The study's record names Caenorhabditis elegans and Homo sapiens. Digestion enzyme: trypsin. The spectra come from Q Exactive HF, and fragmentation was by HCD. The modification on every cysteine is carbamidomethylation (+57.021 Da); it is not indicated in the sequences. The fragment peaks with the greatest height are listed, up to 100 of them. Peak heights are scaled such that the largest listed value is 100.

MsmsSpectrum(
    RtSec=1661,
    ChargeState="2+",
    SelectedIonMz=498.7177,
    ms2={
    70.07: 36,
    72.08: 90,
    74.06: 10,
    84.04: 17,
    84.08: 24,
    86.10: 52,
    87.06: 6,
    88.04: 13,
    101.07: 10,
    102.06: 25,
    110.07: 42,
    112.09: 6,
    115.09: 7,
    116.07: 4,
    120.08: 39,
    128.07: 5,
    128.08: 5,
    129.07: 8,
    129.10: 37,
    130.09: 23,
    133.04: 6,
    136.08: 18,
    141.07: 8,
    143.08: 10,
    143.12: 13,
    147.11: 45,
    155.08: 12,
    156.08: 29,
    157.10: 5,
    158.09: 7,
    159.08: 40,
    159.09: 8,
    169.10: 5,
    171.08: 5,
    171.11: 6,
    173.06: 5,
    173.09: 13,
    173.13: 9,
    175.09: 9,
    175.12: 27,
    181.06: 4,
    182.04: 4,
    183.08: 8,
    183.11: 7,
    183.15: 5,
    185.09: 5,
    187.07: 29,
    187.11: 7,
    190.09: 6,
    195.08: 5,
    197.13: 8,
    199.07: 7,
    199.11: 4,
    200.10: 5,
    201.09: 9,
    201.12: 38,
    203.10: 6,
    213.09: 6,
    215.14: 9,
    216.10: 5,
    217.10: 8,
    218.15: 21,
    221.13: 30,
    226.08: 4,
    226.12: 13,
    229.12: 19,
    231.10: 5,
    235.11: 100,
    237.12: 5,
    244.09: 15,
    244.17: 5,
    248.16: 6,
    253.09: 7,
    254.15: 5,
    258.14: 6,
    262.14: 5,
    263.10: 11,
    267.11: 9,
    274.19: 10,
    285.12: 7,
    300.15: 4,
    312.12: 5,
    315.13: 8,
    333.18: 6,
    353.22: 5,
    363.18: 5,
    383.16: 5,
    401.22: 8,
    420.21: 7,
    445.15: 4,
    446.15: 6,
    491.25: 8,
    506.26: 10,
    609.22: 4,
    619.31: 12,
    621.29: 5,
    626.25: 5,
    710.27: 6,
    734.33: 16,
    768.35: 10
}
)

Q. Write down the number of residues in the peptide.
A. Residue count: 10.

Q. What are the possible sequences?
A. DFDGAASDAK
How sure: 99%
Competing matches: none close

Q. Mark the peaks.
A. 84.08 Imm-K-NH3, 88.04 a1, 120.08 Imm-F, 129.10 y1-H2O, 130.09 y1-NH3, 147.11 y1, 200.10 int GAA, 201.12 y2-NH3, 218.15 y2, 235.11 a2, 237.12 y5-H2O++, 244.09 int DGA, 263.10 b2, 315.13 int DGAA, 333.18 y3, 420.21 y4, 491.25 y5, 619.31 y7, 734.33 y8

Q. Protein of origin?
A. NCAM (Neural cell adhesion molecule) homolog (ncam-1, Q8MQ86, Caenorhabditis elegans), residues 75 to 84.

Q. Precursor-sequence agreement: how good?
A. Calc. m/z 498.7171, error +1.2 ppm.

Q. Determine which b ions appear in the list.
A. b2.